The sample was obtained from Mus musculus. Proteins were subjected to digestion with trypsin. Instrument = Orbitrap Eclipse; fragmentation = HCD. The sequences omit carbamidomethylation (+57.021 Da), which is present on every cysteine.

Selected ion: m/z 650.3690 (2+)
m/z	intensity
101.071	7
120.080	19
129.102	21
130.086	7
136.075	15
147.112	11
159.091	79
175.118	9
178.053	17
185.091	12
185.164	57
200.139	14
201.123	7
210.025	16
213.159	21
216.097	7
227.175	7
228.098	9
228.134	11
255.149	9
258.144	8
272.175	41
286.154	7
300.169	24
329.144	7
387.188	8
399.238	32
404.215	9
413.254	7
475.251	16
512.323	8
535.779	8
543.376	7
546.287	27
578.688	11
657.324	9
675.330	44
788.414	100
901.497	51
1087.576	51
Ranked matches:
1. LVWLLEAAQEK 99%
Mods: none
Elemental formula: C61H98N14O17
Theoretical neutral mass: 1298.7234 Da
Intensity explained: 80%
Bonds covered: 8 of 10
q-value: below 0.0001
Protein match: Periplakin (Ppl, Q9R269)
Protein positions: 598-608
Precursor neutral mass: 1298.723 Da
Order not fixed by the main ion series: L1-V2, Q9-E10
Assigned peaks: immonium Q (101.071), y1-H2O (129.102), y1-NH3 (130.086), y1 (147.112), immonium W (159.091), a2 (185.164), b2 (213.159), internal LL (227.175), y2-H2O (258.144), internal WL-CO (272.175), internal VW (286.154), internal WL (300.169), internal AQE (329.144), y3-NH3 (387.188), b3 (399.238), y3 (404.215), internal WLL (413.254), y4 (475.251), b4 (512.323), y9-NH3^2+ (535.779), y5 (546.287), y6-H2O (657.324), y6 (675.330), y7 (788.414), y8 (901.497), y9 (1087.576)